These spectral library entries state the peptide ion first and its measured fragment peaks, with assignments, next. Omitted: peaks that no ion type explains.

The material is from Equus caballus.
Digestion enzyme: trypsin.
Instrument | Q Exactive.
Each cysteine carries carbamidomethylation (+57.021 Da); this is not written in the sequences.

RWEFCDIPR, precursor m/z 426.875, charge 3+
112.087[7] imm(R-NH3)
120.081[100] imm(F)
133.043[21] imm(C(cam))
157.109[5] y1-H2O
158.093[5] y1-NH3
159.092[5] imm(W)
175.119[30] y1
255.146[13] y2-NH3
272.172[33] y2
276.065[4] int(CD)
343.188[7] b2
385.256[22] y3
444.236[13] a3
472.232[35] b3
500.284[24] y4
591.306[10] a4
619.297[9] b4
660.315[7] y5
894.357[6] b6
How sure: very high

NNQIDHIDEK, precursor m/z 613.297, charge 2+
101.072[34] imm(Q)
110.072[48] imm(H)
129.103[85] y1-H2O
147.113[63] y1
212.067[47] b2-NH3
229.094[56] b2
258.145[100] y2-H2O
276.156[50] y2
357.152[33] b3
366.178[32] int(IDH)
391.184[36] y3
641.327[31] y5
756.353[31] y6
How sure: very high